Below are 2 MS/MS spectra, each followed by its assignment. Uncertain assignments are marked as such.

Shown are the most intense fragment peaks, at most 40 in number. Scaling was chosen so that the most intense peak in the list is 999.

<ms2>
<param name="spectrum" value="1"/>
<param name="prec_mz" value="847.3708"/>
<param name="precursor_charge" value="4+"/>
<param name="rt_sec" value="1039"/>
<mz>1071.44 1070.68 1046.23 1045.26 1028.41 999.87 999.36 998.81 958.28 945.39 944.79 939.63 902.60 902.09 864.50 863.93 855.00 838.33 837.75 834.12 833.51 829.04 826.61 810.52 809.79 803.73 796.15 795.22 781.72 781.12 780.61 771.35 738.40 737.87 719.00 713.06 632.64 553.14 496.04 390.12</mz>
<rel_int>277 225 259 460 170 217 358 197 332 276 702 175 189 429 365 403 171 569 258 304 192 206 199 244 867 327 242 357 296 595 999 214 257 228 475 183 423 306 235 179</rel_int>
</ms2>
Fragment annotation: 390.12 y3 | 553.14 y4 | 795.22 y6 | 958.28 y7 | 1045.26 y8 | 809.79 y14 2+ | 902.09 y16 2+ | 496.04 b8 2+ | 810.52 b23 3+ | 945.39 b26 3+ | 999.87 b27 3+ | 1028.41 b19 2+ or y8-NH3 | 1046.23 y8 13C
Candidate sequences:
  GWRCDNCRRPGGEPSPEGTTGQSYNQYSQR [90%]

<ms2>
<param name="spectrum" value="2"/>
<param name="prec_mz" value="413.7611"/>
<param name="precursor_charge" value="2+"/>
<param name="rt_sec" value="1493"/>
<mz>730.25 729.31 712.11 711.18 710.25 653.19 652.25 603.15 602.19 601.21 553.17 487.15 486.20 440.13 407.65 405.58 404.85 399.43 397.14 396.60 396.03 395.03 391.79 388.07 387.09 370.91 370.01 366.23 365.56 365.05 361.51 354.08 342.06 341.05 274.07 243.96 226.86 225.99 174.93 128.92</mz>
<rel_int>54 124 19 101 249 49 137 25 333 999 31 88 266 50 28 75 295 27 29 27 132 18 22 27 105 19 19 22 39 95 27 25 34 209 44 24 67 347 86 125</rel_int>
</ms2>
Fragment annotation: no assignments
Candidate sequences: none found

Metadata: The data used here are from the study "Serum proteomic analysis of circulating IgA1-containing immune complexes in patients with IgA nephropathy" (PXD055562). Material from Homo sapiens was analysed. Digestion: trypsin. The peptides were measured on LTQ Orbitrap Velos. MS2 resolution: low (0.5 m/z tolerance).